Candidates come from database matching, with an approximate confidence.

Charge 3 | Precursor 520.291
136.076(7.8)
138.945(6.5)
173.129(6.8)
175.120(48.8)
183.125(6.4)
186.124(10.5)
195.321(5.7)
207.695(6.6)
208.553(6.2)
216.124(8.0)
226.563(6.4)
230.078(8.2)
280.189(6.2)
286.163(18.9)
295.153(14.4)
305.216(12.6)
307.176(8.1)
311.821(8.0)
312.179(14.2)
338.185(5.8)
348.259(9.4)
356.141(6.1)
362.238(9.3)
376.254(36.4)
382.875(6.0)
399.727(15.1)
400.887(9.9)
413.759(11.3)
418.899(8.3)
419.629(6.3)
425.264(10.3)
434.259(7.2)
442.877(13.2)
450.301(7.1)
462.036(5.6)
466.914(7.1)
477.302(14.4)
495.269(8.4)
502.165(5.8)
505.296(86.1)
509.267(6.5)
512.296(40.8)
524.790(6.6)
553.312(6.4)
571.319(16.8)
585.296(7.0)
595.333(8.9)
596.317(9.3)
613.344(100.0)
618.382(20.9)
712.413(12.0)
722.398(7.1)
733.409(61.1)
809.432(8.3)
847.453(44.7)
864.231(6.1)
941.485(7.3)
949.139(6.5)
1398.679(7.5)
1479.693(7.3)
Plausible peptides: {"[+304.2071]-AELDNVTSLHR": "almost certain"}
Modifications: a TMTpro tag on the N-terminus | Formula: C60[13C]7H112N18[15N]2O22 | Calculated monoisotopic mass: 1557.8436 Da | Explained intensity: 66% | Bonds covered: 10 of 10 | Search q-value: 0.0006 | Protein's organism: Mus musculus | Measured neutral mass: 1557.851 Da | Order not fixed by the main ion series: none
Ions assigned: 613.344: y5 | 505.296: b2 | 733.409: b4 | 175.120: y1 | 847.453: b5 | 512.296: y4 | 376.254: b1 | 618.382: b3 | 477.302: a2 | 295.153: y2-17 | 312.179: y2 | 305.216: tag ion | 712.413: y6 | 425.264: y3 | 348.259: a1 | 596.317: y5-17 | 595.333: y5-18 | 495.269: y4-17 | 809.432: y7-17 | 230.078: int DN | 307.176: y5^2+ | 941.485: y8 | 338.185: int SLH

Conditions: Sample source (organism): Mus musculus. Enzymatic digestion was performed using trypsin. Mass spectrometer: Orbitrap Exploris 480. Fragmentation method: HCD.